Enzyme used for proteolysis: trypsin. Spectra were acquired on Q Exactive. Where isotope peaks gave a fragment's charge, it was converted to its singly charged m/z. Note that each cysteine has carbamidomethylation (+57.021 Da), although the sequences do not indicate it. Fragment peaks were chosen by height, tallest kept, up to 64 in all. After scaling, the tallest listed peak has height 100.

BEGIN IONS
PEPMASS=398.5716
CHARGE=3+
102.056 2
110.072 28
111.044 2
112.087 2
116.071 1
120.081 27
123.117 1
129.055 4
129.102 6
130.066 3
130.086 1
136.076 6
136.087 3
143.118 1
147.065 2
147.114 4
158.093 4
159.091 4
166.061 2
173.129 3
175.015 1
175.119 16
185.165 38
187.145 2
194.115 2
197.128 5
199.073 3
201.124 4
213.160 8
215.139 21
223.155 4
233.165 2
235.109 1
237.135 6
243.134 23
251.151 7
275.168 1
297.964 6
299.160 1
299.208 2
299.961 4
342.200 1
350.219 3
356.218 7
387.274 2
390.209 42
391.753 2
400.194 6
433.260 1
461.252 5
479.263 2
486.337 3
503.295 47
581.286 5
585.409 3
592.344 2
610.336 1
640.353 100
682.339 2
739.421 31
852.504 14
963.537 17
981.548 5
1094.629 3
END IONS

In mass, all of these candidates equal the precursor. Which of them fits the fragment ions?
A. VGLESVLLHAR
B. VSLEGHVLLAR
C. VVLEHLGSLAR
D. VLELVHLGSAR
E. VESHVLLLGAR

D, that is, VLELVHLGSAR. Ion types: b and y; matched: 2 for A, 2 for B, 3 for C, 10 for D and 2 for E.

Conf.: high, 99%
Ions assigned:
mz,ion
102.056,immonium E
110.072,immonium H
112.087,immonium R-NH3
158.093,y1-NH3
175.119,y1
185.165,a2
213.160,b2
215.139,int(LE-CO)
223.155,int(HL-CO)
237.135,int(VH)
243.134,int(LE)
251.151,int(HL)
342.200,b3
350.219,int(LVH)
356.218,int(LEL)
390.209,y4
479.263,int(ELVH)
503.295,y5
640.353,y6
739.421,y7
852.504,y8
963.537,y9-H2O
981.548,y9
1094.629,y10